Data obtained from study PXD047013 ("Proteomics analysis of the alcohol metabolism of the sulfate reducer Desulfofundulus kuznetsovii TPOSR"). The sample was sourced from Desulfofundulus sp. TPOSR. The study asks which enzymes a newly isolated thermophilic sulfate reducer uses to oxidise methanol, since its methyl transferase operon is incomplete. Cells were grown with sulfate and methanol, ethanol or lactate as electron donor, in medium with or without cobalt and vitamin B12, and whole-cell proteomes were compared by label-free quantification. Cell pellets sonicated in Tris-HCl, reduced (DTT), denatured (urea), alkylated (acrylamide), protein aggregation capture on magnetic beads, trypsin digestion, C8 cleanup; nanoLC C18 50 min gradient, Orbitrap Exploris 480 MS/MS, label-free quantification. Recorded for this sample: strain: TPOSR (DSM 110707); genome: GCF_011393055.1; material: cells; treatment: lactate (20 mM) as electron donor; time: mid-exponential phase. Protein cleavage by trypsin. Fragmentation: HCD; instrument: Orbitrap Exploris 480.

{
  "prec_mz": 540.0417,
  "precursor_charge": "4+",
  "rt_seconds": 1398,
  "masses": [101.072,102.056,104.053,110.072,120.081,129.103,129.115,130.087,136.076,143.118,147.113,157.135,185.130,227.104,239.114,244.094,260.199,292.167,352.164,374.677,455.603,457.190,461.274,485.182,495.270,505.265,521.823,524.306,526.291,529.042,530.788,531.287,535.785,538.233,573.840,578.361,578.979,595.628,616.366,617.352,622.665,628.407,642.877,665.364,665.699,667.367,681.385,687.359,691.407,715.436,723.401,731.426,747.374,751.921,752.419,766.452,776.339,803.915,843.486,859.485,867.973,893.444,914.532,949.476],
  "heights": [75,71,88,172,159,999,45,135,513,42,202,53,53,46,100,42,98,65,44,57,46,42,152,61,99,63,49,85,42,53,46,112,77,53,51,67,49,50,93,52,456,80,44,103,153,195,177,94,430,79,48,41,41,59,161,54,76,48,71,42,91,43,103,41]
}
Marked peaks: 147.113 is y(1), 260.199 is y(2), 616.366 is y(5), 715.436 is y(6), 843.486 is y(7), 914.532 is y(8), 521.823 is y(9)++, 578.361 is y(10)++, 642.877 is y(11)++, 691.407 is y(12)++, 461.274 is y(12)+++, 867.973 is y(15)++, 578.979 is y(15)+++, 622.665 is y(16)+++, 665.364 is y(17)+++, 292.167 is b(2), 538.233 is b(4), 776.339 is b(6), 595.628 is b(15)+++, 949.476 is b(16)++, 129.103 is y(1)-H2O, 130.087 is y(1)-NH3, 535.785 is precursor-NH3++++, 227.104 is int(PE), 239.114 is int(TH), 244.094 is int(NE), 485.182 is int(MDTH), 101.072 is immonium Q, 102.056 is immonium E, 104.053 is immonium M, 110.072 is immonium H, 136.076 is immonium Y, 665.699 is y(17)+++ iso1
Proposed peptide: YKMDTHPEIKAQVNEILK
Estimated probability: 0.99
Modifications: none | Molecular formula: C96H157N25O29S | Monoisotopic mass: 2156.1300 Da | Precursor error: +3.6 ppm | Explained intensity: 69% | Bond coverage: 15 of 17 | Neutral mass: 2156.138 Da | Stretches of unproven order: T5-H6, N14-E15